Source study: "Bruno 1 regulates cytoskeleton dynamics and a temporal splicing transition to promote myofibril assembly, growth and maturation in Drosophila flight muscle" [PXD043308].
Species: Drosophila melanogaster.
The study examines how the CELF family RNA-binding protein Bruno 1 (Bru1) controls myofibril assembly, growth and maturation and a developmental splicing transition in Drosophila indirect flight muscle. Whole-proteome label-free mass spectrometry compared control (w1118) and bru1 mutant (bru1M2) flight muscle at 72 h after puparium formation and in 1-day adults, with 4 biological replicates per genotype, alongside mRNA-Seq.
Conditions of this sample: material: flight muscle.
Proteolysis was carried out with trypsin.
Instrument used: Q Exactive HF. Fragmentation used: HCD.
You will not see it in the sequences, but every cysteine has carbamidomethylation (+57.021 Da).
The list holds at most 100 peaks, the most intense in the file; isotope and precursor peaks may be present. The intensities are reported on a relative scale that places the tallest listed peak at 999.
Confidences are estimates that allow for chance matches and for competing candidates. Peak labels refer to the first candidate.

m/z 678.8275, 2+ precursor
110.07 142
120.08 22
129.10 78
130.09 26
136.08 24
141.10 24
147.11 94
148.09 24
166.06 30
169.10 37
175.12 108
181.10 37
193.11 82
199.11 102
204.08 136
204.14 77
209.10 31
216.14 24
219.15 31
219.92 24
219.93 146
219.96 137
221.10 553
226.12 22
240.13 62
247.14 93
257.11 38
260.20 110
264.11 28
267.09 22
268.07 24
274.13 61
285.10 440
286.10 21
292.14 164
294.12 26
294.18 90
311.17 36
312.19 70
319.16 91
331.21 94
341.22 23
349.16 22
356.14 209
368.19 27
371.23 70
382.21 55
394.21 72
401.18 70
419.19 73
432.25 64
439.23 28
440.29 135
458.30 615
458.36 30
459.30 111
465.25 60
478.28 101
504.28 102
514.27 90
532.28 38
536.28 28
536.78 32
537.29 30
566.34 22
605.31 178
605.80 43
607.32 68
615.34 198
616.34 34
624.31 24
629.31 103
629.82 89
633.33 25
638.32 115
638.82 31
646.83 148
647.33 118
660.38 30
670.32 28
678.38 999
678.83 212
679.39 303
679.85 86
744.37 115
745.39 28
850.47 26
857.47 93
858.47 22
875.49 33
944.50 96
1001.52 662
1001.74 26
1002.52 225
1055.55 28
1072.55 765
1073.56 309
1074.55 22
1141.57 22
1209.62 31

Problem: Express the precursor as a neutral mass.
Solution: From (m/z − 1.00728) × 2 we get 1355.640 Da.

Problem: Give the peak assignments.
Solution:
175.12,y1 +R
331.21,y3 +GV
478.28,y4 +F
615.34,y5 +H
744.37,y6 +E
857.47,y7 +I
944.50,y8 +S
1001.52,y9 +G
1072.55,y10 +A
536.78,y10^2
1209.62,y11 +H
605.31,y11^2
285.10,b2 +M[Oxidation]H
356.14,b3 +A
221.10,b2-CH4SO
267.09,b2-H2O
292.14,b3-CH4SO
257.11,a2
646.83,prec-CH4SO^2
670.32,prec-NH3^2
678.83,prec^2
110.07,H immonium
120.08,F immonium
286.10,b2 13C
616.34,y5 13C
647.33,prec-CH4SO^2 13C
858.47,y7 13C
1002.52,y9 13C
1073.56,y10 13C
1074.55,y10 13C2

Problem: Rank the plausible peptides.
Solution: M[Oxidation]HAGSIEHFGVR
Confidence in the match: 99%
Other contenders: n/a

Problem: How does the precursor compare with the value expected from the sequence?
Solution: Theoretical m/z 678.8275; mass error 0.0 ppm.

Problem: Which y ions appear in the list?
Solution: y1, y3, y4, y5, y6, y7, y8, y9, y10 and y11.